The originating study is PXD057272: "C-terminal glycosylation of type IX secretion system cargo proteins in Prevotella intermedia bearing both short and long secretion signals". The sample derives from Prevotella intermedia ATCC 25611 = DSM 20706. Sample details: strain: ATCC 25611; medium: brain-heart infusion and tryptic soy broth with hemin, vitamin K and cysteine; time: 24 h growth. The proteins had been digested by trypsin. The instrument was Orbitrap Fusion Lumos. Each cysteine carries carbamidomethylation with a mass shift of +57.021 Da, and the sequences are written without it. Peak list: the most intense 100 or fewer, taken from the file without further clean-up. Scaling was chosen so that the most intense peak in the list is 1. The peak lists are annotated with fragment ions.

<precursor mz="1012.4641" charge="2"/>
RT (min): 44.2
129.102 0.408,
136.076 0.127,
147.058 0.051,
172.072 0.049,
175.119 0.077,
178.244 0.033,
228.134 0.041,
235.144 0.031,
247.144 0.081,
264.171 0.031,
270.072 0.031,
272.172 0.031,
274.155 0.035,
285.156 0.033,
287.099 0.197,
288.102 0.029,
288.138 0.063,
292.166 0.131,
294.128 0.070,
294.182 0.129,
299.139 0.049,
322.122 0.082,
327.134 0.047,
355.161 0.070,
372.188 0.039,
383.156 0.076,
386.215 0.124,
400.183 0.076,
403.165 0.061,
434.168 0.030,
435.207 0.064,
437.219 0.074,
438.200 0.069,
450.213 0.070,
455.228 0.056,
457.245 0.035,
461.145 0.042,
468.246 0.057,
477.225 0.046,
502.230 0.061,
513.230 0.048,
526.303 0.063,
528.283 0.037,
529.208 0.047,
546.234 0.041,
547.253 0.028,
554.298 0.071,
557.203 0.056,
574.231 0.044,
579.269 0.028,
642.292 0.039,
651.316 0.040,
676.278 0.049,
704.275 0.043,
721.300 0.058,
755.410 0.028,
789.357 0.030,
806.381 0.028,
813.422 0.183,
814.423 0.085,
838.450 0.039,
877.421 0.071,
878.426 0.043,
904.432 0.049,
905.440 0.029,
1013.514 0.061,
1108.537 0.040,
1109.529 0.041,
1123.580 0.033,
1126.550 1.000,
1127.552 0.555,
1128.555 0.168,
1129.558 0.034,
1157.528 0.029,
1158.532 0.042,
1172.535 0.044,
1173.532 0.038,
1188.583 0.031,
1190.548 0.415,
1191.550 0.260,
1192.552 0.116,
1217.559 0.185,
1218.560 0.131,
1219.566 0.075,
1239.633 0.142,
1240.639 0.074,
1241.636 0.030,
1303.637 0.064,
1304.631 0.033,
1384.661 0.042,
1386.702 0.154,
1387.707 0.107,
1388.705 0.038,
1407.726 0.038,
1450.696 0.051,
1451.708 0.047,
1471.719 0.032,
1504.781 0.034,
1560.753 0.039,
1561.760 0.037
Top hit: unassigned